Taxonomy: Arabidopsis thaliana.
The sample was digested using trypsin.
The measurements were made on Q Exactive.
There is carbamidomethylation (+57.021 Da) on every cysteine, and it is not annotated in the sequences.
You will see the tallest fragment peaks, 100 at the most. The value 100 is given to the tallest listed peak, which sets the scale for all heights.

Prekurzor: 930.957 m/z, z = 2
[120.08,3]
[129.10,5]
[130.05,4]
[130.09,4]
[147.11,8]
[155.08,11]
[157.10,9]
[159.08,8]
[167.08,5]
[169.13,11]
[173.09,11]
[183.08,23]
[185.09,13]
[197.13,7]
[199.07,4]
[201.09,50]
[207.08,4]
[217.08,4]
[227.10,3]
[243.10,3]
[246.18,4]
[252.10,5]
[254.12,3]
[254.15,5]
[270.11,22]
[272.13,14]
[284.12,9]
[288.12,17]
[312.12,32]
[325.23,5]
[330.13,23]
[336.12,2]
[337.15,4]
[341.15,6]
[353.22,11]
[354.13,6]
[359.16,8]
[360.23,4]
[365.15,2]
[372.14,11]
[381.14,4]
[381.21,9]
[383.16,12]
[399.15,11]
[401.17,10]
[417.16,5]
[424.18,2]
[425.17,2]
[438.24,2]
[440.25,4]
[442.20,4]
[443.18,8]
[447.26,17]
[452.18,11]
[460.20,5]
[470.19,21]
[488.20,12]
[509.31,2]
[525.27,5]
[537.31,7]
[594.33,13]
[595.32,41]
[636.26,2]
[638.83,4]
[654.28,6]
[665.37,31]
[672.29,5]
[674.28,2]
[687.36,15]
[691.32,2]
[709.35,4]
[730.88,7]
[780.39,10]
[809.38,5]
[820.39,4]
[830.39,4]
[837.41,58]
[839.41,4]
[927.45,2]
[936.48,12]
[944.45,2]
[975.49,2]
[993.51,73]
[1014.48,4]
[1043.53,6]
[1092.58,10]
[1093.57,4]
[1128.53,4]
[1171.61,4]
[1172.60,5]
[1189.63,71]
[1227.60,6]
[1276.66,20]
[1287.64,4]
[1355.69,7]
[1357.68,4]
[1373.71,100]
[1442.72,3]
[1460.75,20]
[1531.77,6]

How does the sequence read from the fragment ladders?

The neutral mass calculated from the precursor m/z 930.957 and charge 2+ is 1859.899 Da.

y ladder (C-terminus first), start = water + proton (19.018):
y1 147.11: +128.09 = K
y2 246.18: +99.07 = V
y3 360.23: +114.05 = N
y4 447.26: +87.03 = S
y5 594.33: +147.07 = F
y6 665.37: +71.04 = A
y7 780.39: +115.02 = D
y8 837.41: +57.02 = G
y9 936.48: +99.07 = V
y10 993.51: +57.03 = G
y11 1092.58: +99.07 = V
y12 1189.63: +97.05 = P
y13 1276.66: +87.03 = S
y14 1373.71: +97.05 = P
y15 1460.75: +87.04 = S
Between the last y ion and the whole peptide (MH+): 400.16 = a gap, left open

b series, reading in from the N-terminus, initial value a proton (1.007):
b2 201.09: +200.08 = tentatively A + E, order unknown
b3 330.13: +129.04 = E
b4 401.17: +71.04 = A
b5 488.20: +87.03 = S
b7 672.29: +184.09 = tentatively P + S, order unknown

From these steps alone: [200.08 Da]EASPSPVGVGDAFSNVK.

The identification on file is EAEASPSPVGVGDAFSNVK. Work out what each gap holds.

EA accounts for the 200.08 gap (calc. 200.080).
The peptide's calculated mass is 1859.890 Da.

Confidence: 0.99
Fragment matches: y(1) 147.11 | y(2) 246.18 | y(3) 360.23 | y(4) 447.26 | y(5) 594.33 | y(6) 665.37 | y(7) 780.39 | y(8) 837.41 | y(9) 936.48 | y(10) 993.51 | y(11) 1092.58 | y(12) 1189.63 | y(12)^2 595.32 | y(13) 1276.66 | y(13)^2 638.83 | y(14) 1373.71 | y(14)^2 687.36 | y(15) 1460.75 | y(15)^2 730.88 | b(2) 201.09 | b(3) 330.13 | b(4) 401.17 | b(5) 488.20 | b(7) 672.29 | y(1)-H2O 129.10 | y(1)-NH3 130.09 | y(8)-NH3 820.39 | y(10)-H2O 975.49 | y(12)-H2O 1171.61 | y(12)-NH3 1172.60 | y(14)-H2O 1355.69 | y(15)-H2O 1442.72 | b(2)-H2O 183.08 | b(3)-H2O 312.12 | b(4)-H2O 383.16 | b(5)-H2O 470.19 | b(7)-H2O 654.28 | a(2) 173.09 | a(5) 460.20 | int(VG) 157.10 | int(AS) 159.08 | int(SP-H2O) 167.08 | int(PV-CO) 169.13 | int(SP) 185.09 | int(PV) 197.13 | int(AEA-H2O) 254.12 | int(PVG) 254.15 | int(EAS-H2O) 270.11 | int(AEA) 272.13 | int(EAS) 288.12 | int(PVGV) 353.22 | int(AEAS) 359.16 | int(PSPV) 381.21 | int(PSPVG) 438.24 | int(PVGVGD) 525.27 | int(PSPVGV) 537.31 | F immonium 120.08